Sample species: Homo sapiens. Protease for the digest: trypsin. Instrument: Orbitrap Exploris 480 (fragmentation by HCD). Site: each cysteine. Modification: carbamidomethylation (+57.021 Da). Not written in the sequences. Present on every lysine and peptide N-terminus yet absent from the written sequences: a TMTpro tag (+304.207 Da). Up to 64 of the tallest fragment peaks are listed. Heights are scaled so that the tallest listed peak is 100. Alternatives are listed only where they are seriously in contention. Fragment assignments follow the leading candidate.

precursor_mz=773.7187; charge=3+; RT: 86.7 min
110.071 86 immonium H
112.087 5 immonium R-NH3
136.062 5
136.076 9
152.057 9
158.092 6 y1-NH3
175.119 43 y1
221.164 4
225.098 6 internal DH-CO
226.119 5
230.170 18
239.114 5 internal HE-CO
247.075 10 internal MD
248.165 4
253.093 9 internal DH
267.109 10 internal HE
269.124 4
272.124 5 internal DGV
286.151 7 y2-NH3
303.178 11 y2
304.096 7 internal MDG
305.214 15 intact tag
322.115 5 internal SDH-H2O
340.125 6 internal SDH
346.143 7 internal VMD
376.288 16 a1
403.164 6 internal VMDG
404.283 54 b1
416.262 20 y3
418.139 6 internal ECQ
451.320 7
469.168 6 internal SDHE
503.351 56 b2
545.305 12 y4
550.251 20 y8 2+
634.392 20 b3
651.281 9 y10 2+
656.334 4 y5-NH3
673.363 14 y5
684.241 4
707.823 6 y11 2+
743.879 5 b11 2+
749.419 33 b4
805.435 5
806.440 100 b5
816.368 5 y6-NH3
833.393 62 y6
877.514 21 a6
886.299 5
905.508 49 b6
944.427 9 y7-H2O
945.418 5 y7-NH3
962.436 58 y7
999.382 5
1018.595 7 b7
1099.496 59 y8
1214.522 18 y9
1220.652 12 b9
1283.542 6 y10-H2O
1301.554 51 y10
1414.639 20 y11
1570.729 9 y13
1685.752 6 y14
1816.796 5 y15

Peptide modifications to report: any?
No, there is none to report.

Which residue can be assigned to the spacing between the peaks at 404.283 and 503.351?
A residue mass of 99.068, that of valine (V), matches the observed gap of 99.068.

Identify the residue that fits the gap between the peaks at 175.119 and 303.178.
A gap of 128.059 fits glutamine (Q), residue mass 128.059.

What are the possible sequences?
  VVMDGVISDHECQELQR - almost certain, 99%

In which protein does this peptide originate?
Prolyl 3-hydroxylase 1 (P3H1, Q32P28), residues 472 to 488.

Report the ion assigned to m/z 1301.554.
The identity of the m/z 1301.554 peak is y10: the last 10 residues (SDHECQELQR), charge 1+.

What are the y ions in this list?
y1, y2, y3, y4, y5, y6, y7, y8, y9, y10, y11, y13, y14 and y15.

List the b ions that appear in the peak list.
b1, b2, b3, b4, b5, b6, b7, b9 and b11.